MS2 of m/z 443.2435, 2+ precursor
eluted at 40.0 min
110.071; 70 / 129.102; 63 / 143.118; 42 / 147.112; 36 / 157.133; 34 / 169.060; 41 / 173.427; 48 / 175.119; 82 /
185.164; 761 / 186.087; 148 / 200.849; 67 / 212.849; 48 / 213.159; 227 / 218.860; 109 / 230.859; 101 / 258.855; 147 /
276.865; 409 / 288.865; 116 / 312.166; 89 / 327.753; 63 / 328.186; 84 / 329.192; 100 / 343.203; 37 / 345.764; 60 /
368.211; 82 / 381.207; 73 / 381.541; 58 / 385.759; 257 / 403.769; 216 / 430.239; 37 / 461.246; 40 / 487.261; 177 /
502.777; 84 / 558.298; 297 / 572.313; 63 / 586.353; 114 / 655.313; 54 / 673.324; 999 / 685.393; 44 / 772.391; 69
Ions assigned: {"175.119": "y1", "329.192": "y3", "430.239": "y4", "487.261": "y5", "558.298": "y6", "673.324": "y7", "772.391": "y8", "213.159": "b2", "328.186": "b3", "312.166": "y3-NH3", "655.313": "y7-H2O", "185.164": "a2"}
Interpretation: LVDAGTPGR [99%]
Modified residues: none
Share of listed intensity explained: 53%
Backbone bonds with an ion: 7 of 8
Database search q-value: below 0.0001
Residues the ladder does not order: P7-G8

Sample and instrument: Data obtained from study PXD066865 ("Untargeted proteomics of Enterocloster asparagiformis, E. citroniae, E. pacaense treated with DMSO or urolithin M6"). Sample details: material: cell lysate; treatment: vehicle (DMSO); time: 4 h. The protease used was trypsin. Which instrument? Orbitrap Fusion.